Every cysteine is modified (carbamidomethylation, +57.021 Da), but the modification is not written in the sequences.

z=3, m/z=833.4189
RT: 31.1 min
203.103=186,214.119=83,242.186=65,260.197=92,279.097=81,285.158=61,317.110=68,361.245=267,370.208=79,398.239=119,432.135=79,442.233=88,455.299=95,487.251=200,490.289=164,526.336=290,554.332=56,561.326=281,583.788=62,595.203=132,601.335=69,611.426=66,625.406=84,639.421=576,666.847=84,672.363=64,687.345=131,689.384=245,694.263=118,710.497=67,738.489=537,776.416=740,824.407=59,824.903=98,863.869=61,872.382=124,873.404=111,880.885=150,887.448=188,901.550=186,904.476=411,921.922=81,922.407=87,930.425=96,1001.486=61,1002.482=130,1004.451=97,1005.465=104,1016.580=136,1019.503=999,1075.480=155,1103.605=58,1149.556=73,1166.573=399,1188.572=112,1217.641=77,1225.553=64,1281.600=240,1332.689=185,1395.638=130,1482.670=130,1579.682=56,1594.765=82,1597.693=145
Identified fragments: 214.119 (int(NV)) | 242.186 (b2) | 260.197 (y2) | 279.097 (int(YD)) | 285.158 (int(NVA)) | 317.110 (int(DSN)) | 361.245 (y3) | 398.239 (int(NVAI)) | 432.135 (int(DSND)) | 455.299 (b4) | 490.289 (y4) | 526.336 (b5) | 561.326 (y5) | 583.788 (y10++) | 611.426 (a6) | 639.421 (b6) | 666.847 (b12++) | 672.363 (y6-NH3) | 689.384 (y6) | 710.497 (a7) | 738.489 (b7) | 776.416 (y7) | 880.885 (y15++) | 887.448 (y8-NH3) | 901.550 (b8) | 904.476 (y8) | 930.425 (y16++) | 1001.486 (y9-H2O) | 1002.482 (y9-NH3) | 1016.580 (b9) | 1019.503 (y9) | 1103.605 (b10) | 1166.573 (y10) | 1281.600 (y11) | 1332.689 (b12) | 1395.638 (y12) | 1482.670 (y13) | 1579.682 (y14-H2O) | 1594.765 (b14) | 1597.693 (y14)
Interpretation: IKNVAIVYDSNDFDQSQAETLK - 99%
Modifications: none
Molecular formula: C109H172N28O39
Monoisotopic mass: 2497.2336 Da
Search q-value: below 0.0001
Protein: Leucine-specific-binding protein (livK, A0A0D8FQH3)
Residues: 185-206
Precursor neutral mass: 2497.235 Da
Order not fixed by the main ion series: I1-K2, N3-V4, L21-K22

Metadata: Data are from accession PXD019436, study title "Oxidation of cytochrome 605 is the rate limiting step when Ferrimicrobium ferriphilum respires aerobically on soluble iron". The sample was taken from Ferrimicrobium acidiphilum DSM 19497. Sample details: strain: DSM 19497; material: cells. Proteins were digested with trypsin. Fragment spectra were generated by HCD and measured on Orbitrap Fusion.